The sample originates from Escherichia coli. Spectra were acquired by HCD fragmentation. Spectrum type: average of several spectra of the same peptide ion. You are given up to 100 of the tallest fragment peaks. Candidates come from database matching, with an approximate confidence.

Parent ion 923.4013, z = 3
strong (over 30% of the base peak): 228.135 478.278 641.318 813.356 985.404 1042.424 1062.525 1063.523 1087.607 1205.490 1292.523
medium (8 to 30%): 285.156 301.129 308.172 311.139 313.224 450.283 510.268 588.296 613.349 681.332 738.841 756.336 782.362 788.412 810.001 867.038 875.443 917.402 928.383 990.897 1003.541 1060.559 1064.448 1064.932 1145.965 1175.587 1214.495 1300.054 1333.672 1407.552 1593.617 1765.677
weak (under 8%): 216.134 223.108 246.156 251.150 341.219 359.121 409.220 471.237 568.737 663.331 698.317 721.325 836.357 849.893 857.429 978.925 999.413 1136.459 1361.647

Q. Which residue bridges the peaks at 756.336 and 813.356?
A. Observed 57.020, residue mass 57.021, matched to glycine (G).

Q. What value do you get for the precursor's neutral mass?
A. 2767.182 Da, from (m/z − 1.00728) × 3.

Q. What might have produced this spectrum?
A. AVGLHYFSKGN(deam)GEN(deam)SYGGN(deam)GDMTYAR
Certainty: 0.99

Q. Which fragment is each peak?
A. [(246.156, "y2"), (409.220, "y3"), (510.268, "y4"), (756.336, "y6"), (813.356, "y7"), (928.383, "y8"), (985.404, "y9"), (1042.424, "y10"), (1205.490, "y11"), (1292.523, "y12"), (1407.552, "y13"), (1593.617, "y15"), (1765.677, "y17"), (990.897, "y19^2"), (1145.965, "y21^2"), (1214.495, "y22^2"), (228.135, "b3"), (341.219, "b4"), (478.278, "b5"), (788.412, "b7"), (875.443, "b8"), (1003.541, "b9"), (1060.559, "b10"), (1175.587, "b11"), (588.296, "b11^2"), (1361.647, "b13"), (681.332, "b13^2"), (738.841, "b14^2"), (782.362, "b15^2"), (1064.448, "b21^2"), (857.429, "b8-H2O"), (313.224, "a4"), (450.283, "a5"), (1333.672, "a13"), (917.402, "precursor-H2O^3"), (216.134, "int(SK)"), (251.150, "int(LH)"), (301.129, "int(HY)"), (308.172, "int(GLH)"), (311.139, "int(YF)"), (359.121, "int(GN(deam)GE)"), (471.237, "int(GLHY)"), (1064.932, "b21^2 iso1")]

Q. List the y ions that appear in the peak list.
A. y2, y3, y4, y6, y7, y8, y9, y10, y11, y12, y13, y15, y17, y19, y21 and y22.

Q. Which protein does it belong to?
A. Outer membrane porin F (ompF, P02931), residues 39 to 64.

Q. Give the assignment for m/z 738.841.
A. The annotation at m/z 738.841 is b14^2, which stands for the first 14 residues (AVGLHYFSKGNGEN), charge 2+.